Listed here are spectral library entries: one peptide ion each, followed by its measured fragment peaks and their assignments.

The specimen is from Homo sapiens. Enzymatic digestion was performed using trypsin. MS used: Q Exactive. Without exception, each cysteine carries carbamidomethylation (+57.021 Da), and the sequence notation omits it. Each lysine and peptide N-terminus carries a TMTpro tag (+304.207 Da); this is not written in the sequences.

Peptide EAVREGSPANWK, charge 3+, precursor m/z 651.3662
407.224 / 4.28%; 434.256 / 12.27% = b1; 451.319 / 40.58% = y1; 459.367 / 6.35%; 505.293 / 6.77% = b2
604.362 / 7.37% = b3; 637.397 / 14.09% = y2; 751.440 / 7.99% = y3; 895.976 / 78.71%; 897.479 / 24.91%
898.484 / 94.68%; 919.530 / 25.49% = y5; 1016.530 / 11.77% = b7-17; 1630.808 / 100.00%; 1641.843 / 97.02%
Confidence: almost certain, 99%

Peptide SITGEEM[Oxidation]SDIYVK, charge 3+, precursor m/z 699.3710
296.195 / 6.07%; 315.164 / 5.19%; 343.158 / 5.54%; 365.217 / 1.37%; 383.221 / 3.18%
400.248 / 3.22%; 410.237 / 4.86%; 411.223 / 3.17%; 428.247 / 13.44%; 439.216 / 1.76%
451.315 / 13.28% = y1; 459.366 / 13.07%; 505.327 / 2.13% = b2; 513.337 / 4.47%; 524.303 / 3.74%
530.402 / 16.20%; 541.331 / 7.42%; 543.273 / 3.10%; 550.385 / 8.80% = y2; 572.450 / 2.87%
606.373 / 4.80% = b3; 639.329 / 3.57%; 645.429 / 5.13%; 656.356 / 10.98%; 663.394 / 2.37% = b4
713.446 / 12.78% = y3; 724.471 / 1.70%; 735.512 / 4.72%; 742.481 / 100.00%; 792.435 / 8.98% = b5
834.580 / 1.73%; 857.507 / 50.29%; 921.477 / 6.84% = b6; 970.590 / 11.04%; 1084.635 / 4.34%
1270.570 / 7.45% = b9
Confidence: almost certain, 99%